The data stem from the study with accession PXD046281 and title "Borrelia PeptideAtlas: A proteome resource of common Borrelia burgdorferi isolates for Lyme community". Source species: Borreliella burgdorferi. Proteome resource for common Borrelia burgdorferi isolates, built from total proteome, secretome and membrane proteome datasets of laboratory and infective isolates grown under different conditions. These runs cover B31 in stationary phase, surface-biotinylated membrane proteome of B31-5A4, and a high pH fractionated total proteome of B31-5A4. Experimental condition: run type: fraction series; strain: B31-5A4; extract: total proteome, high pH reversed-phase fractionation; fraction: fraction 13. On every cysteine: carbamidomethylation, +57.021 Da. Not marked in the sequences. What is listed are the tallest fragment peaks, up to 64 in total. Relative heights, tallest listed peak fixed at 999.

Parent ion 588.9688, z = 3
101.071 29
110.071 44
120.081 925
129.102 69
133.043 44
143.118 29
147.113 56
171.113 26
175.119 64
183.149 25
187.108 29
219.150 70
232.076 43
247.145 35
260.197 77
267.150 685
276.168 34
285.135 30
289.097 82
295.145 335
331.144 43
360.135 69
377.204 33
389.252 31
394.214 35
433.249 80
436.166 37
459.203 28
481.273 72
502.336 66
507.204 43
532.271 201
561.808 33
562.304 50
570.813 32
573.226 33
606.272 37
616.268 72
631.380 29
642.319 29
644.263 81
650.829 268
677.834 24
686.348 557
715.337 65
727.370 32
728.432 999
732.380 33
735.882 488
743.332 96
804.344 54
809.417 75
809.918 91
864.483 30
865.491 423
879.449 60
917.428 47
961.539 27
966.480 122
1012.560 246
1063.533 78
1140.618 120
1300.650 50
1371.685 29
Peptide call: FFVACQFHPELITR (secure, 99%)
Mods: only the fixed ones | Explained intensity: 83% | Backbone bonds with an ion: 13 of 13 | Neutral mass: 1763.885 Da
Peak assignments: 101.07 imm Q; 110.07 imm H; 120.08 imm F; 133.04 imm C(cam); 143.12 internal-VA-CO; 171.11 internal-VA; 175.12 y1; 219.15 internal-FV-CO; 232.08 internal-AC; 247.15 internal-FV; 267.15 a2; 276.17 y2; 285.14 internal-FH; 289.10 internal-CQ; 295.15 b2; 331.14 internal-VAC; 360.14 internal-ACQ; 389.25 y3; 394.21 b3; 433.25 y7^2; 436.17 internal-CQF; 459.20 internal-VACQ; 502.34 y4; 507.20 internal-ACQF; 561.81 y9-H2O^2; 562.30 y9-NH3^2; 570.81 y9^2; 573.23 internal-CQFH; 631.38 y5; 642.32 y10-NH3^2; 650.83 y10^2; 677.83 y11-NH3^2; 686.35 y11^2; 727.37 y12-NH3^2; 728.43 y6; 735.88 y12^2; 809.42 y13^2; 809.92 y13^2 13C; 865.49 y7; 1012.56 y8; 1140.62 y9; 1300.65 y10; 1371.69 y11